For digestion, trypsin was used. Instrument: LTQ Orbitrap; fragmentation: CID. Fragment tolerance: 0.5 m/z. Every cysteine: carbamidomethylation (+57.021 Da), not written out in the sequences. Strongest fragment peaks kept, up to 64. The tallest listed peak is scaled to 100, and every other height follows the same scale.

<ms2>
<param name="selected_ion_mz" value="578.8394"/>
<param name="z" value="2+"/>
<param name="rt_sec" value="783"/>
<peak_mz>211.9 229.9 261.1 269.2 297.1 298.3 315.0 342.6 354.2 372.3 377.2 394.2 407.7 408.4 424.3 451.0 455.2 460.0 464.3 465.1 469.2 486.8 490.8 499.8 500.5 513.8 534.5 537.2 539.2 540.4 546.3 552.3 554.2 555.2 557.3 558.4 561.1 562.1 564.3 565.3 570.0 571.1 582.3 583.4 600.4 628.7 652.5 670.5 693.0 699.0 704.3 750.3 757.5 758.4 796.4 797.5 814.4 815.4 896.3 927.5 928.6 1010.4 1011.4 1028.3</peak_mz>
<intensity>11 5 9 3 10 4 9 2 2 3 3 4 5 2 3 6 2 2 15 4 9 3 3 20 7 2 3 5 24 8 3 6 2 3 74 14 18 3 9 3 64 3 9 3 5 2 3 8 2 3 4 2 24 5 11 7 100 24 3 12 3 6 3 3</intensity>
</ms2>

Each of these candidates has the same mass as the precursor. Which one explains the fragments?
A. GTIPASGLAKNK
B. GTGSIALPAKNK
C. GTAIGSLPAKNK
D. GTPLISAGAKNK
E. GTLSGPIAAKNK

C.

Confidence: 0.99
Fragment ions: 211.9 b3-H2O | 261.1 y2 | 407.7 y8 2+ | 464.3 y9 2+ | 469.2 b6-H2O | 499.8 y10 2+ | 539.2 y5-H2O | 540.4 y5-H2O isotope | 557.3 y5 | 558.4 y5 isotope | 570.0 precursor-H2O 2+ | 582.3 b7-H2O | 583.4 b7-H2O isotope | 600.4 b7 | 670.5 y6 | 750.3 b9-H2O | 757.5 y7 | 758.4 y7 isotope | 796.4 y8-H2O | 797.5 y8-H2O isotope | 814.4 y8 | 815.4 y8 isotope | 927.5 y9 | 928.6 y9 isotope | 1010.4 b11 | 1011.4 b11 isotope